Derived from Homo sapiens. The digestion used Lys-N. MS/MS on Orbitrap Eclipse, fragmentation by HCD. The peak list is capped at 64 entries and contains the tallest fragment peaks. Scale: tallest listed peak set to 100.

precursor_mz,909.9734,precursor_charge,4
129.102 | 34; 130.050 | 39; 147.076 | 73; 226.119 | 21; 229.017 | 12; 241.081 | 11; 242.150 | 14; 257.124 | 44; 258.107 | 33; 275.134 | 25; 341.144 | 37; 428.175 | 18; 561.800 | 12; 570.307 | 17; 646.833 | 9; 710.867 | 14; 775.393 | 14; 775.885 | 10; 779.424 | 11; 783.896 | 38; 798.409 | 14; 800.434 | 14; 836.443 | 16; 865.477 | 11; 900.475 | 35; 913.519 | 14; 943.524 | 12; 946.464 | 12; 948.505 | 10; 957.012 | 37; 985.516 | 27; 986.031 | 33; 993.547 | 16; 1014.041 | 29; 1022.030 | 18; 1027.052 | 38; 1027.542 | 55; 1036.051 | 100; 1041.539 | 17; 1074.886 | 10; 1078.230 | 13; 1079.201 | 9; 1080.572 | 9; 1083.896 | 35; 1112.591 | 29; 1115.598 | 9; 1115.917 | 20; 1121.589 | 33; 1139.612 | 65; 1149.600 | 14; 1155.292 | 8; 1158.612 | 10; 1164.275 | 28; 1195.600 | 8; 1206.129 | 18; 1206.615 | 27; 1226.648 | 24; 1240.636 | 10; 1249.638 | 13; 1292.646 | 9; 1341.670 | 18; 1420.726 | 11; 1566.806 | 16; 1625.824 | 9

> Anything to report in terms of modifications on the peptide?
Reportable modification: yes; carbamidomethylation on C5.

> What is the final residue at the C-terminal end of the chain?
Q (glutamine).

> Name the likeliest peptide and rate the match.
1) KITQC[Carbamidomethyl]SVEIQRTLNQLGTPQDSPELRQQLQQ (prob. 0.99)

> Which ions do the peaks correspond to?
147.08 y1; 275.13 y2; 800.43 y6; 913.52 y7; 1139.61 y9; 570.31 y9^2; 1226.65 y10; 1341.67 y11; 783.90 y13^2; 946.46 b8; 779.42 b13^2; 836.44 b14^2; 900.48 b15^2; 957.01 b16^2; 985.52 b17^2; 1036.05 b18^2; 1206.13 b21^2; 1249.64 b22^2; 1083.90 b28^3; 1121.59 b29^3; 1164.28 b30^3; 130.05 y1-17; 257.12 y2-18; 258.11 y2-17; 561.80 y9-17^2; 775.39 y13-17^2; 1041.54 b9-18; 948.51 b16-17^2; 1027.05 b18-18^2; 1027.54 b18-17^2; 1240.64 b22-18^2; 226.12 internal-PQ; 242.15 internal-IQ; 341.14 internal-PQD; 428.18 internal-PQDS